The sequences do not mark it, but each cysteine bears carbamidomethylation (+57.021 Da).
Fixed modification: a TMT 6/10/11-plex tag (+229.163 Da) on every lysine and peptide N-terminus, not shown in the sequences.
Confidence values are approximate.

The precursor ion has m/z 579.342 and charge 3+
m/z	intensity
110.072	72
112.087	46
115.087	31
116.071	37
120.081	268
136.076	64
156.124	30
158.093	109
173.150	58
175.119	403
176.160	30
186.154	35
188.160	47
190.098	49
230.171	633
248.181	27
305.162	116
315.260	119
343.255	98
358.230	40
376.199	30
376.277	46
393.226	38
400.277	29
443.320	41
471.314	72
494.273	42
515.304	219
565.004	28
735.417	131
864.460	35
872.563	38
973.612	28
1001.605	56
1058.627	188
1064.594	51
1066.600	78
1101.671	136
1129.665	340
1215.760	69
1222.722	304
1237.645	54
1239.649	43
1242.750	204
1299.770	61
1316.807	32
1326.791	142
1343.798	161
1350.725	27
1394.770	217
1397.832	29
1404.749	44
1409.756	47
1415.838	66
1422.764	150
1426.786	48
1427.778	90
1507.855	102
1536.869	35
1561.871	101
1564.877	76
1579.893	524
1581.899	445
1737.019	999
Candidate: IGDKEGALTAFR
ID confidence: firm
Alternatives: none
Formula: C72[13C]8H132N18[15N]2O22
Protein's organism: Homo sapiens
Order not shown by the fragments: A10-F11
Assigned peaks: 175.119 is y1, 393.226 is y3, 494.273 is y4, 735.417 is y7, 864.460 is y8, 343.255 is b1, 400.277 is b2, 515.304 is b3, 872.563 is b4, 1001.605 is b5, 1058.627 is b6, 1129.665 is b7, 1242.750 is b8, 1343.798 is b9, 158.093 is y1-NH3, 305.162 is y2-NH3, 376.199 is y3-NH3, 315.260 is a1, 973.612 is a5, 1101.671 is a7, 112.087 is imm(R-NH3), 120.081 is imm(F), 230.171 is intact tag

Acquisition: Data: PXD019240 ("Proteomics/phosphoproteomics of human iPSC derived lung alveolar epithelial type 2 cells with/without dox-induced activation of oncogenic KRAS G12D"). Material from Homo sapiens was analysed. Protein digestion was performed with trypsin. These spectra were measured on Q Exactive HF-X. Charge deconvolution was applied to those fragments whose charge was readable.